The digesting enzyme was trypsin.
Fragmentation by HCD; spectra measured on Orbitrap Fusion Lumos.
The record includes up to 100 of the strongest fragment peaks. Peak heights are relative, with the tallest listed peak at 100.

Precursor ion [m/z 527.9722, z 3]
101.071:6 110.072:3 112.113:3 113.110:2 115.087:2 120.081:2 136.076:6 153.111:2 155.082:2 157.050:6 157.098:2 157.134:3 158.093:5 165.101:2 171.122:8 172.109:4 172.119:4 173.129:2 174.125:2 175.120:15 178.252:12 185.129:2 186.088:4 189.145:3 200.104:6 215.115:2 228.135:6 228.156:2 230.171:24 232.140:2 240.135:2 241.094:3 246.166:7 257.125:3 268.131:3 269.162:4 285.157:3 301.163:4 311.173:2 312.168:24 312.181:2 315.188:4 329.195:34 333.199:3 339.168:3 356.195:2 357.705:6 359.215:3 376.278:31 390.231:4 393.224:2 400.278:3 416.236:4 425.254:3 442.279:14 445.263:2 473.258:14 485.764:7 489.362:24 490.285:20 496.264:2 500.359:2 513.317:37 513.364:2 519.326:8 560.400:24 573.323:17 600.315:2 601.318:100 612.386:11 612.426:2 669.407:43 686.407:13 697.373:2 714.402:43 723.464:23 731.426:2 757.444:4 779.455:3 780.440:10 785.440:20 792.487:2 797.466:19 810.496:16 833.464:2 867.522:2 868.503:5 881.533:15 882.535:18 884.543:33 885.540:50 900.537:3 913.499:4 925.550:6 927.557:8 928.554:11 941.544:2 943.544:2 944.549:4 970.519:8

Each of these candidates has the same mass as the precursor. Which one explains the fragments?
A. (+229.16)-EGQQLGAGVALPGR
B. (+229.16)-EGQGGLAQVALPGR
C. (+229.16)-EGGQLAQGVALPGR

Option C: (+229.16)-EGGQLAQGVALPGR. b and y ions that find a matching peak: 14 for A, 11 for B and 18 for C.

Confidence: 99%
Assigned peaks: [(175.120, "y1"), (232.140, "y2"), (329.195, "y3"), (165.101, "y3(2+)"), (442.279, "y4"), (513.317, "y5"), (612.386, "y6"), (669.407, "y7"), (797.466, "y8"), (868.503, "y9"), (359.215, "b1"), (416.236, "b2"), (473.258, "b3"), (601.318, "b4"), (714.402, "b5"), (785.440, "b6"), (913.499, "b7"), (970.519, "b8"), (158.093, "y1-NH3"), (215.115, "y2-NH3"), (312.168, "y3-NH3"), (425.254, "y4-NH3"), (780.440, "y8-NH3"), (697.373, "b5-NH3"), (445.263, "a3"), (573.323, "a4"), (686.407, "a5"), (757.444, "a6"), (155.082, "internal PG"), (157.098, "internal GV"), (157.134, "internal LA-CO"), (172.109, "internal AQ-CO"), (185.129, "internal LA"), (186.088, "internal GQ"), (200.104, "internal AQ"), (228.135, "internal GVA"), (257.125, "internal AQG"), (285.157, "internal QGV"), (356.195, "internal GGQL"), (101.071, "imm Q"), (230.171, "whole tag")]